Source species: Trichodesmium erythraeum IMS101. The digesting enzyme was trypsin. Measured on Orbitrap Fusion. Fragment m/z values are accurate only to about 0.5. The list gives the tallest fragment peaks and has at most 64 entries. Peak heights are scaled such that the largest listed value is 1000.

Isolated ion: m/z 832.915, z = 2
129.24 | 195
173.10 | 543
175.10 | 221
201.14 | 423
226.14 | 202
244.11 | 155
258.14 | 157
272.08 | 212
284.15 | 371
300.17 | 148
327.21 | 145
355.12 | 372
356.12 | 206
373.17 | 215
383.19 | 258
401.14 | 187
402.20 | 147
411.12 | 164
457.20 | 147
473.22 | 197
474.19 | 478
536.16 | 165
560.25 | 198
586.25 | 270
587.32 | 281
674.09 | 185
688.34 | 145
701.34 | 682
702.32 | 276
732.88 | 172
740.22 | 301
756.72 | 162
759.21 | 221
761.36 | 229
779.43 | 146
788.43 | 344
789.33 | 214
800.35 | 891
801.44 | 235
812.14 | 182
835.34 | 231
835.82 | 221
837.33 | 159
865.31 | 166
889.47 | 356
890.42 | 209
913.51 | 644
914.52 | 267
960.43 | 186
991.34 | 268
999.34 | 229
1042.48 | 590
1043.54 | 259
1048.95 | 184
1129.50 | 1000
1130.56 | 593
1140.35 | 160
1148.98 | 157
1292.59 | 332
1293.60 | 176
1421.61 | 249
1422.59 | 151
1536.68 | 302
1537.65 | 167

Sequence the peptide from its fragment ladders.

The 2+ precursor at m/z 832.915 corresponds to a neutral mass of 1663.815 Da.

y series, reading in from the C-terminus, initial value water plus a proton (19.018):
y1 175.10: +156.08 = R
y? 474.19: +299.09 = a gap that fits L/I + W (order open)
y? 587.32: +113.13 = L/I
y? 701.34: +114.02 = N
y? 800.35: +99.01 = V
y? 913.51: +113.16 = L/I
y? 1042.48: +128.97 = E
y? 1129.50: +87.02 = S
y? 1292.59: +163.09 = Y
y? 1421.61: +129.02 = E
y? 1536.68: +115.07 = D
Intact peptide (MH+) less the final y ion: 128.14 = K/Q

Starting from a proton (1.007), the b series reads from the N-terminus:
b2 244.11: +243.10 = a gap that fits D + K/Q, or E + N, or G + W, or R + S (order open)
b3 373.17: +129.06 = E
b4 536.16: +162.99 = Y
b? 865.31: +329.15 = a gap, not read here

These singly charged ions give only part of the sequence: (K/Q)DEYSELVNL{299.09}R. L stands for leucine or isoleucine, which have the same mass.

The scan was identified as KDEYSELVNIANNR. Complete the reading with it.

299.09 Da is ANN, whose residues add up to 299.123.
Total: 1663.817 Da calculated, 1663.815 Da from the precursor.

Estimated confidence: confident, 99%
Labelled peaks: 175.10 y1, 226.14 b2-H2O, 244.11 b2, 272.08 y2-NH3, 355.12 b3-H2O, 373.17 b3, 401.14 y7²⁺, 457.20 y4-NH3 or y8²⁺, 474.19 y4, 536.16 b4, 587.32 y5, 701.34 y6, 702.32 y6 isotope, 800.35 y7, 801.44 y7 isotope, 837.33 a7, 865.31 b7, 913.51 y8, 914.52 y8 isotope, 1042.48 y9, 1043.54 y9 isotope, 1129.50 y10, 1130.56 y10 isotope, 1292.59 y11, 1293.60 y11 isotope, 1421.61 y12, 1422.59 y12 isotope, 1536.68 y13, 1537.65 y13 isotope